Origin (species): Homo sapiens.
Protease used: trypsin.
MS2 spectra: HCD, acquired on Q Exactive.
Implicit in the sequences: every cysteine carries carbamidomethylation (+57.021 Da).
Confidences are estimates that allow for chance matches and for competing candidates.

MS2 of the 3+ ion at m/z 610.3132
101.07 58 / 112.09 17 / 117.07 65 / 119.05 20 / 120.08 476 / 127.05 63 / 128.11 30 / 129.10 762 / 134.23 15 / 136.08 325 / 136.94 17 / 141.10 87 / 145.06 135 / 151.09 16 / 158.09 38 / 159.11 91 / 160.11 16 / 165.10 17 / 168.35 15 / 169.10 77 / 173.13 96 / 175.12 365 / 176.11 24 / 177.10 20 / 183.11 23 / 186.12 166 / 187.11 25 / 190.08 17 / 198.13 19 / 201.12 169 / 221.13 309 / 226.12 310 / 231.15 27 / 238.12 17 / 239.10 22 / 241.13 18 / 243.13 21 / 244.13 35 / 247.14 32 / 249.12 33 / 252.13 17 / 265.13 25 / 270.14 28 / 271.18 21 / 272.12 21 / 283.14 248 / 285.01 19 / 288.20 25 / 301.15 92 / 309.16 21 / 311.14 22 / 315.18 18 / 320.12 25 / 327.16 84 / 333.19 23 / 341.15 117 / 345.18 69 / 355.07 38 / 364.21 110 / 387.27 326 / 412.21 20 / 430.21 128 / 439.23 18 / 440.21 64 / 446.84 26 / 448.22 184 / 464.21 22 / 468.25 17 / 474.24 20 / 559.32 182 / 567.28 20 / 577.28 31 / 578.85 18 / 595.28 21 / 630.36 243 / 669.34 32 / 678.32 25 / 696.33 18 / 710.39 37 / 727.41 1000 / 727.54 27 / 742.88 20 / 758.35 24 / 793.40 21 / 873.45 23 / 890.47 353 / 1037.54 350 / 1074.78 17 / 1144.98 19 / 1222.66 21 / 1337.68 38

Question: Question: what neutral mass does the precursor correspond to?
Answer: Computed: 1827.918 Da. Method: (m/z − 1.00728) × 3.

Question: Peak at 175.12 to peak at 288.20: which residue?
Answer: Gap of 113.08 observed, consistent with residue mass 113.08 for leucine or isoleucine (L/I).

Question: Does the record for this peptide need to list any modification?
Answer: Yes, the peptide carries deamidation on N6.

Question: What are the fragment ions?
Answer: 175.12 y1; 288.20 y2; 387.27 y3; 559.32 y5; 630.36 y6; 727.41 y7; 364.21 y7++; 890.47 y8; 1037.54 y9; 1222.66 y11; 1337.68 y12; 669.34 y12++; 742.88 y13++; 793.40 y14++; 145.06 b2; 244.13 b3; 345.18 b4; 158.09 y1-NH3; 271.18 y2-NH3; 710.39 y7-NH3; 873.45 y8-NH3; 127.05 b2-H2O; 226.12 b3-H2O; 327.16 b4-H2O; 474.24 b5-H2O; 117.07 a2; 141.10 PA-CO internal; 159.11 SV-CO internal; 169.10 PA internal; 173.13 VT-CO internal; 183.11 VT-H2O internal; 186.12 GK internal; 187.11 SV internal; 201.12 VT internal; 221.13 TF-CO internal; 249.12 TF internal; 272.12 GDV internal; 301.15 N[+0.9840]GK internal; 311.14 FY internal; 320.12 FN[+0.9840]G internal; 333.19 GKF internal; 341.15 PAGD internal; 439.23 KFY internal; 440.21 PAGDV internal; 448.22 FN[+0.9840]GK internal; 112.09 Imm-R-NH3; 120.08 Imm-F; 136.08 Imm-Y

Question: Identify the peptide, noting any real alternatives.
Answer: GSVTFN[+0.9840]GKFYPAGDVLR - 0.95

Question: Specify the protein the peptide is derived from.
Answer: IgGFc-binding protein (FCGBP, Q9Y6R7), residues 176 to 192.

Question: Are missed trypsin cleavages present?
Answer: 1 missed: after K8.

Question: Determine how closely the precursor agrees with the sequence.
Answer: The theoretical m/z is 610.3125, which gives an error of +1.2 ppm.

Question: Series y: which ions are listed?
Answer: y1, y2, y3, y5, y6, y7, y8, y9, y11, y12, y13 and y14.